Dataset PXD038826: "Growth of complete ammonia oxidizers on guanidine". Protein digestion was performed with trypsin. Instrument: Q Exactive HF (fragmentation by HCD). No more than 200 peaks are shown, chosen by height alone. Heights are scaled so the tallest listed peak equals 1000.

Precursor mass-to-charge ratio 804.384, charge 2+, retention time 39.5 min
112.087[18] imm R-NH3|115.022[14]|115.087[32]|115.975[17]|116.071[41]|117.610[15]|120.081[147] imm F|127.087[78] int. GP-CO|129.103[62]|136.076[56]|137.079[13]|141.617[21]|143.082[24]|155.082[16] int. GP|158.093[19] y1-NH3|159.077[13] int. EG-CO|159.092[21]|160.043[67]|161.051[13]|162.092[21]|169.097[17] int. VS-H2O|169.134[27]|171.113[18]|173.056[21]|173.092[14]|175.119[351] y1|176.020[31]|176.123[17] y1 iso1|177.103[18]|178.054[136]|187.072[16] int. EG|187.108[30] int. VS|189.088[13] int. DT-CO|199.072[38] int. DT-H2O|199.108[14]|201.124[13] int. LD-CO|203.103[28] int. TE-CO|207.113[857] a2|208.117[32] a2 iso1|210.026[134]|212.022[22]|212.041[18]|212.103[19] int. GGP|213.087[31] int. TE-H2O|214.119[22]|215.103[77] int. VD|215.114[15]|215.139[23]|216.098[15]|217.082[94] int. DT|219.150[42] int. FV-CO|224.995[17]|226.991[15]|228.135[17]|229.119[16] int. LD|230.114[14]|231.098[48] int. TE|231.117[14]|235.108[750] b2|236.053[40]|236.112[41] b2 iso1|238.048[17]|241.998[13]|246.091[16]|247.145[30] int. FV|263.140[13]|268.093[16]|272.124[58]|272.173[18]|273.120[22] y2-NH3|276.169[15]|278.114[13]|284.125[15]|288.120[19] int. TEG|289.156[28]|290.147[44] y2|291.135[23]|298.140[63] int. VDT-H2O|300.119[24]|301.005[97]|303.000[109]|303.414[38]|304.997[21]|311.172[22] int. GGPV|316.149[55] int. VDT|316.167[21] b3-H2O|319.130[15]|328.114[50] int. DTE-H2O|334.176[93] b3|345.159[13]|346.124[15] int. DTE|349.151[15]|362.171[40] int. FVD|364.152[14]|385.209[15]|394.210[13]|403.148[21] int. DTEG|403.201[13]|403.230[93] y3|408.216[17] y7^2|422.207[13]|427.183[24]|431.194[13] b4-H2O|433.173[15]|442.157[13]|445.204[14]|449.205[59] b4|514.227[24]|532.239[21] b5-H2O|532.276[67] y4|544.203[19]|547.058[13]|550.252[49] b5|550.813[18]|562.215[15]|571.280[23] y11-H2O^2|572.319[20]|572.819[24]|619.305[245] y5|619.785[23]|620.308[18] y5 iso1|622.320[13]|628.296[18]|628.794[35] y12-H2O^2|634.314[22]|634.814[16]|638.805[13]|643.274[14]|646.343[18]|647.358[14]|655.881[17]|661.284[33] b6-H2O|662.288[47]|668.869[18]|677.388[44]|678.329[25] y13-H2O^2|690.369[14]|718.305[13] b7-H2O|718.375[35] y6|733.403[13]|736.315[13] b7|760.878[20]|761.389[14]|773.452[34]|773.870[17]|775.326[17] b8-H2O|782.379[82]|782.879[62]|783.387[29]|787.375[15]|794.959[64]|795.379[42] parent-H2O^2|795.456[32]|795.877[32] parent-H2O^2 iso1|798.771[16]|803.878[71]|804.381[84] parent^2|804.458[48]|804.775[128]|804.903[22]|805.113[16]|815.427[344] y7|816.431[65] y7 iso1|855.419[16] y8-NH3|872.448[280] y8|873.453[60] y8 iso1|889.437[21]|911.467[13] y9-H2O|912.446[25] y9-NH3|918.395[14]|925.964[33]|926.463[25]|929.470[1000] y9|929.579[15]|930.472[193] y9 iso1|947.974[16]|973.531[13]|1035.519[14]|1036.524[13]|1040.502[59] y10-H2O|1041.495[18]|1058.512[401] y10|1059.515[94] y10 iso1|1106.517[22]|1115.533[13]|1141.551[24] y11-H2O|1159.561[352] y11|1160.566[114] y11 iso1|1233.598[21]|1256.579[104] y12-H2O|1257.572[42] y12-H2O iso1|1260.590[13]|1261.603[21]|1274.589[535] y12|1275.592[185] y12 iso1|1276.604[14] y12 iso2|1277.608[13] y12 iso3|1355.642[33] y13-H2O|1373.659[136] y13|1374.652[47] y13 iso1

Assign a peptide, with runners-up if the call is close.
{"SFVDTEGGPVSELDR": 0.99}

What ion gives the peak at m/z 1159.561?
m/z 1159.561 is assigned as y11, that is, the last 11 residues (TEGGPVSELDR), charge 1+.

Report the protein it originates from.
CBS domain-containing protein (NITINOP_0591, A0A0S4KQX0), residues 158 to 172.